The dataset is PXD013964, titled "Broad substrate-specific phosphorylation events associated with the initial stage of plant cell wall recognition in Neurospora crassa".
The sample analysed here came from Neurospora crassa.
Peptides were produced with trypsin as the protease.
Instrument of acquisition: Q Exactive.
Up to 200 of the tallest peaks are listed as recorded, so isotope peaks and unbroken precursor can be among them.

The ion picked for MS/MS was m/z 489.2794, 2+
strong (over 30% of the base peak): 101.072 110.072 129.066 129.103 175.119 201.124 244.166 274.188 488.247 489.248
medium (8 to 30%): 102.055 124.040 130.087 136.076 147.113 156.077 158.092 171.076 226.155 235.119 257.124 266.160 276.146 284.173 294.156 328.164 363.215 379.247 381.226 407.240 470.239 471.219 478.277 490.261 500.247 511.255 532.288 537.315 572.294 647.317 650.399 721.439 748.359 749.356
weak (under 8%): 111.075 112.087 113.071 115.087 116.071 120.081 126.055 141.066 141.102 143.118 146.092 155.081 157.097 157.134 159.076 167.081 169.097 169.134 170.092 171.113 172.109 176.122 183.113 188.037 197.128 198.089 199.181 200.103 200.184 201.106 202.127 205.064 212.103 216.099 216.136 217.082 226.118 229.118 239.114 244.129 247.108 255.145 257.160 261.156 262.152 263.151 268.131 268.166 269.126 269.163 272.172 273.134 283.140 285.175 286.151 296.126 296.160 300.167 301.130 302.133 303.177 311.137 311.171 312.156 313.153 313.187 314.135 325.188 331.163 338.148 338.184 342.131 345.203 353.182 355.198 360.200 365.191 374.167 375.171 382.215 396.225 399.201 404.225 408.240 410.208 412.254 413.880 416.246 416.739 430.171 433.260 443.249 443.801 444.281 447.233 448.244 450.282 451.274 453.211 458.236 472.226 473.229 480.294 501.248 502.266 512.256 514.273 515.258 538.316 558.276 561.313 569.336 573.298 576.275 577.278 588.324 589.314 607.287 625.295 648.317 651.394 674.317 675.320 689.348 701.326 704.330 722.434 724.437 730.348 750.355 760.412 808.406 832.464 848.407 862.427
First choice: GAQAIGVHPK 0.99
Modified residues: none
Elemental formula: C43H72N14O12
Monoisotopic mass: 976.5454 Da
Mass error: -1.2 ppm
Cleavages seen: 8 of 9
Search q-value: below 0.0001
Protein: Fatty acid synthase subunit alpha (cel-1, V5IMT9)
Position in protein: 1622-1631
Protein's organism: Neurospora crassa
Neutral mass: 976.544 Da
Stretches of unproven order: G1-A2
Peak identities: [(101.072, "a2"), (110.072, "H immonium"), (111.075, "H immonium 13C"), (129.066, "b2"), (129.103, "y1-H2O"), (130.087, "y1-NH3"), (147.113, "y1"), (226.155, "y2-H2O"), (239.114, "b3-H2O"), (244.166, "y2"), (257.124, "b3"), (269.163, "y5++"), (294.156, "internal GVH"), (300.167, "a4"), (311.137, "b4-NH3"), (313.187, "internal QAI"), (328.164, "b4"), (363.215, "y3-H2O"), (381.226, "y3"), (407.240, "internal IGVH"), (408.240, "internal IGVH 13C"), (416.739, "y8-NH3++"), (480.294, "y4"), (537.315, "y5"), (538.316, "y5 13C"), (650.399, "y6"), (721.439, "y7"), (832.464, "y8-NH3")]